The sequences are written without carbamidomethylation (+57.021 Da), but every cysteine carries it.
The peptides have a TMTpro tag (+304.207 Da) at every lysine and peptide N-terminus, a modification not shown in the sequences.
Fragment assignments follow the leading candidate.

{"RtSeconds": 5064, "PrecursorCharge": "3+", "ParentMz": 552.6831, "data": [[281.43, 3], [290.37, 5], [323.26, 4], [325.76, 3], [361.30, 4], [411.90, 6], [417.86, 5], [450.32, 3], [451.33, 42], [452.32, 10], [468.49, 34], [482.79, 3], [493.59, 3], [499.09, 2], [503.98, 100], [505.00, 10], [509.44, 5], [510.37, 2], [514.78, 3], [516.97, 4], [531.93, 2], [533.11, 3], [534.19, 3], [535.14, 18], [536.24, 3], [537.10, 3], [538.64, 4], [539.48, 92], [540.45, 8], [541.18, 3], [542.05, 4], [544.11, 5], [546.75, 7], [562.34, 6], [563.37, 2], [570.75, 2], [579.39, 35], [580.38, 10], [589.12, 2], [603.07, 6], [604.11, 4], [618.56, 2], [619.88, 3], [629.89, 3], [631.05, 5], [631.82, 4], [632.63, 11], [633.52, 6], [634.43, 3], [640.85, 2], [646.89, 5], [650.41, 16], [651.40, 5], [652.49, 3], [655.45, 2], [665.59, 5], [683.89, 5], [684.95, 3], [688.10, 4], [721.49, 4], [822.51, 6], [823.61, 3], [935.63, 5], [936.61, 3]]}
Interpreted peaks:
417.86 y5 2+
451.33 y1
468.49 b6 2+
503.98 b7 2+
539.48 b8 2+
562.34 y2-NH3
563.37 y2-NH3 isotope
579.39 y2
580.38 y2 isotope
650.41 y3
651.40 y3 isotope
721.49 y4
822.51 b5
823.61 b5 isotope
935.63 b6
936.61 b6 isotope
Possible identities:
#1 FLSAVLAAQK	99%
Mods: only the fixed ones | Precursor error: +0.5 ppm | Intensity explained: 63% | Bond coverage: 5 of 9 | Source protein: Inositol polyphosphate 5-phosphatase OCRL (OCRL, Q01968) | Protein positions: 107-116 | Taxon: Homo sapiens | Observed mass: 1655.027 Da

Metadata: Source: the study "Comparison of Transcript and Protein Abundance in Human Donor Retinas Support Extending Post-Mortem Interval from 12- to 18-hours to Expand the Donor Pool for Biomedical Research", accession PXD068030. Taxonomy: Homo sapiens. Conditions of this sample: material: retina (macular punch inferior to fovea); mixed in multiplex: post-mortem interval 12 h and 18 h, 7 donors; fraction: high pH fraction 50% acetonitrile. enzyme=trypsin. How were the spectra acquired? On Orbitrap Eclipse, using CID. The fragment scans are low resolution (about ±0.5 m/z).